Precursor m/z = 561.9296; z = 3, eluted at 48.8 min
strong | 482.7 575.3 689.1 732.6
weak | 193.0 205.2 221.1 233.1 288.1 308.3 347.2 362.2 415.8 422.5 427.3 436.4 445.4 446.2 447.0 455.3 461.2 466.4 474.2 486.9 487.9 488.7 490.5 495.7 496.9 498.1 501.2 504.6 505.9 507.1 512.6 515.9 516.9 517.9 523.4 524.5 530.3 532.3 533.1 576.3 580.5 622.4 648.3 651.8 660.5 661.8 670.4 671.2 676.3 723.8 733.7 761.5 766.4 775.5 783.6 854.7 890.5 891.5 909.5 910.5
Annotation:
575.3 y5
676.3 y6 +T
466.4 y8^2+ +RV
515.9 y9^2+ +V
580.5 y10^2+ +E
660.5 y11^2+ +C(+57.02)
689.1 y12^2+ +G
732.6 y13^2+ +S
221.1 b2 +GY
308.3 b3 +S
482.7 y13-H2O^3+
193.0 a2
576.3 y5 isotope
Sequences that fit:
* GYSGC(+57.02)EVRVTPSRSE, 0.99
Chemical formula: C68H110N22O26S | Calculated monoisotopic mass: 1682.7682 Da | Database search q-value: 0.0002 | Species: Schizosaccharomyces pombe | Observed mass: 1682.767 Da | Order taken from the database: G1-Y2, R8-V9, P11-E15

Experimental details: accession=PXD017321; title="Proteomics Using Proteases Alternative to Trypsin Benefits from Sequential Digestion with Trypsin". Organism(s): Schizosaccharomyces pombe OY26. Conditions of this sample: strain: oy26; material: whole cell lysate; extract: in-gel digest with GluC. Enzyme used for proteolysis: Glu-C. MS2 spectra: CID, acquired on LTQ Orbitrap Elite. Fragment m/z values are accurate only to about 0.5.